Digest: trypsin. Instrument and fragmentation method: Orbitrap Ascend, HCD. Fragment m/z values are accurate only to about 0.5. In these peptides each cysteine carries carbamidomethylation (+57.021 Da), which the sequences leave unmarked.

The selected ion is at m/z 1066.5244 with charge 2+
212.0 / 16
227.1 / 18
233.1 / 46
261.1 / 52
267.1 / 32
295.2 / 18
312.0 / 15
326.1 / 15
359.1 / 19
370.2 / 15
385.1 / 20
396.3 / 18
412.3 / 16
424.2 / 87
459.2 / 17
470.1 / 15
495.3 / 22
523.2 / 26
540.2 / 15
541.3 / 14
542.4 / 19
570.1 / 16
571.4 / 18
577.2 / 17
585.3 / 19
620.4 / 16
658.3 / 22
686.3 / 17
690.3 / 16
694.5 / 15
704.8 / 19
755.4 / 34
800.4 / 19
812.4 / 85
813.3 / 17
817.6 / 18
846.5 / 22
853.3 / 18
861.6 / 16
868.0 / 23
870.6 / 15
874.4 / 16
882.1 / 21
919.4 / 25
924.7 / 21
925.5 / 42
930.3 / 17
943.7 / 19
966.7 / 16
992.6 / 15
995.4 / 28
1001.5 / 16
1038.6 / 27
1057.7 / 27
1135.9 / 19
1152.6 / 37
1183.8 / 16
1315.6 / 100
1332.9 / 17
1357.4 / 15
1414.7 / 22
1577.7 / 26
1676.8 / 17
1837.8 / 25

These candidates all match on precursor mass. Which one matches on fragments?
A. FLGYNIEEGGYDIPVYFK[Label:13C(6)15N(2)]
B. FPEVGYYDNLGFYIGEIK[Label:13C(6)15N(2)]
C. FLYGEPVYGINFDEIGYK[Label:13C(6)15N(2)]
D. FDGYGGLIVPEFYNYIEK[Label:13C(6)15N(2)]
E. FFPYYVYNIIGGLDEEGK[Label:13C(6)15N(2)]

Answer E: FFPYYVYNIIGGLDEEGK[Label:13C(6)15N(2)]. How many b and y ions does each candidate match? 3 for A, 1 for B, 3 for C, 2 for D and 19 for E.

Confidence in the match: 99%
Peak identities: 1315.6 = y12 | 812.4 = y8 | 925.5 = y9 | 1152.6 = y11 | 755.4 = y7 | 267.1 = a2 | 1038.6 = y10 | 1057.7 = parent-H2O++ | 1577.7 = y14 | 1837.8 = y16 | 919.4 = y16++ | 1414.7 = y13 | 658.3 = y12++ | 585.3 = y5 | 295.2 = b2 | 817.6 = b6 | 813.3 = y8 iso1 | 690.3 = a5 | 212.0 = y2 | 470.1 = y4